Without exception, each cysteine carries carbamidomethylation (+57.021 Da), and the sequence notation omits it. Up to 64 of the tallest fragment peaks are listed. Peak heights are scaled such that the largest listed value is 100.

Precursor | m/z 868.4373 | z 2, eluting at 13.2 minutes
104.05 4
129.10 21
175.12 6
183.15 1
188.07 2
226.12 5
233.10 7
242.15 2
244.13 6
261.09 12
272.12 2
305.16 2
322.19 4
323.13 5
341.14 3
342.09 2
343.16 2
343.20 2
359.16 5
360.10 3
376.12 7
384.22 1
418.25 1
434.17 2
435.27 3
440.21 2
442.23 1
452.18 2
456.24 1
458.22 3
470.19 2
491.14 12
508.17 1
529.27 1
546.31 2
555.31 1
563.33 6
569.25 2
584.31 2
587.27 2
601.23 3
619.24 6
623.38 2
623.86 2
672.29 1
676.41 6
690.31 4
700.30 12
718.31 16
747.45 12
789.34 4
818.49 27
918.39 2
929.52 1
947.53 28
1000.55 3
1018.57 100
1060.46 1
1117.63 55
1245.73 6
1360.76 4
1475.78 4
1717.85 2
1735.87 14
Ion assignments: 175.12 (y1); 322.19 (y2); 435.27 (y3); 563.33 (y4); 676.41 (y5); 747.45 (y6); 818.49 (y7); 947.53 (y8); 1018.57 (y9); 1117.63 (y10); 1245.73 (y11); 1360.76 (y12); 1475.78 (y13); 261.09 (b2); 376.12 (b3); 491.14 (b4); 619.24 (b5); 718.31 (b6); 789.34 (b7); 918.39 (b8); 1060.46 (b10); 305.16 (y2-NH3); 418.25 (y3-NH3); 546.31 (y4-NH3); 929.52 (y8-H2O); 1000.55 (y9-H2O); 601.23 (b5-H2O); 700.30 (b6-H2O); 233.10 (a2); 690.31 (a6); 1735.87 (precursor); 242.15 (int(IQ)); 244.13 (int(DK)); 272.12 (int(AEA)); 342.09 (int(EDD-H2O)); 343.16 (int(AEAA)); 359.16 (int(DDK)); 360.10 (int(EDD)); 384.22 (int(AAIQ)); 458.22 (int(DDKV)); 104.05 (imm(M))
Call: MEDDKVAEAAIQIFR - 0.99
Precursor mass error: -0.6 ppm

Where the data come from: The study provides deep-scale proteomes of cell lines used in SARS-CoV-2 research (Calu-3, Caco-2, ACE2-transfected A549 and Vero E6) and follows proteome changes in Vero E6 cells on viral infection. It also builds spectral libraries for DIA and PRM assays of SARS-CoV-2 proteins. Digestion: trypsin. Acquired on Orbitrap Fusion Lumos.